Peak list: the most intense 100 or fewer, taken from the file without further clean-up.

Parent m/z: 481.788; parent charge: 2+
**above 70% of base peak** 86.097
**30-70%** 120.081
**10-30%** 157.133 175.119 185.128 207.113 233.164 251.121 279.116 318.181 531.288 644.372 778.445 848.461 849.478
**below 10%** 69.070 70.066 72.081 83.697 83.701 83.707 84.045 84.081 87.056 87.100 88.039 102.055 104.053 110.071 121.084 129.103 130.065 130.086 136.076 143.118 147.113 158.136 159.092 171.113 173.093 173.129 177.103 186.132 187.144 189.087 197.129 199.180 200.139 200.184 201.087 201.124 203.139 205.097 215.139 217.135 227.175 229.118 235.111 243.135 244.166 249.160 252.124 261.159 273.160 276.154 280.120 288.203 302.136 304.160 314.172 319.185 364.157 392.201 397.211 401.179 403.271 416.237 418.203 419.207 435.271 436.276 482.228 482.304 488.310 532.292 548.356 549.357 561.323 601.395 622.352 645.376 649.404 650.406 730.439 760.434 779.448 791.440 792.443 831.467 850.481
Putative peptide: IAETIFLR, almost certain
Modifications: none; Elemental formula: C45H75N11O12; Calculated monoisotopic mass: 961.5597 Da; Cleavages seen: 7 of 7; Species: Psylliodes chrysocephalus; Precursor neutral mass: 961.561 Da; Residues whose order the peaks leave open: none
Marked peaks: Imm-E-H2O 84.045; Imm-L/I 86.097; Imm-L/I iso1 87.100; Imm-E 102.055; Imm-F 120.081; Imm-F iso1 121.084; a2 157.133; a2 iso1 158.136; int AE-CO 173.093; y1 175.119; b2 185.128; b2 iso1 186.132; int TI-CO 187.144; int TI-H2O 197.129; int AE 201.087; int TI 215.139; int IF-CO 233.164; int IF 261.159; y2 288.203; int AET 302.136; b3 314.172; b4-H2O 397.211; y7-H2O++ 416.237; y3 435.271; y3 iso1 436.276; y4 548.356; y4 iso1 549.357; y5 649.404; y5 iso1 650.406; y6-H2O 760.434; y6 778.445; y6 iso1 779.448; y7-H2O 831.467; y7 849.478; y7 iso1 850.481

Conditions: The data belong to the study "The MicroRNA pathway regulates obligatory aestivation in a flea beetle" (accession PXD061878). The specimen is from Psylliodes chrysocephalus. Experimental condition: material: whole body, adult females (pool of 4). Protease for the digest: trypsin. How were the spectra acquired? On Q Exactive, using HCD.